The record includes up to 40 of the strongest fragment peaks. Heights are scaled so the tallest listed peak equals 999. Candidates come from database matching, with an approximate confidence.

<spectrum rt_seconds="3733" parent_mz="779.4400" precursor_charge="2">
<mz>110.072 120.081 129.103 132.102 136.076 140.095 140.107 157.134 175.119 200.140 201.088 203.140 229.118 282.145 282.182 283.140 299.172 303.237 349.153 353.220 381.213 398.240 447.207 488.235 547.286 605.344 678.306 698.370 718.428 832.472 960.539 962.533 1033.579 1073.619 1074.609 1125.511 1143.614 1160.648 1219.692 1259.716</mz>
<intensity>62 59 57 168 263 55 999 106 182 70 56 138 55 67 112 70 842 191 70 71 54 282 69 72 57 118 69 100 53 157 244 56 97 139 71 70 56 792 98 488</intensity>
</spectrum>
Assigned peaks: {"y1 +R": 175.119, "y5": 605.344, "y6 +L": 718.428, "y7 +N": 832.472, "y8 +Q": 960.539, "y9 +L": 1073.619, "y10 +S": 1160.648, "y11 +V": 1259.716, "b2 +NK(+56.03)": 299.172, "b3 +V": 398.240, "y10-NH3": 1143.614, "b2-NH3": 282.145, "b3-NH3": 381.213}
Putative peptide: NK(+56.03)VSLQNLSMVLR (fairly confident)
Modifications: propionylation on K2
Calculated mass: 1556.8708 Da
Bond coverage: 8 of 12
Protein match: Tetratricopeptide repeat protein 5 (TTC5, Q8N0Z6)
Order taken from the database: N1-K2, S9-L12

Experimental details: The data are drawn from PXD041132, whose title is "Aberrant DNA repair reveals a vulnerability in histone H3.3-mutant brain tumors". The sample comes from Homo sapiens. Experimental condition: strain: U2OS; material: cells (histone gel bands from total extract). Cleaved with trypsin. Tandem mass spectra were obtained on Q Exactive HF by means of HCD fragmentation.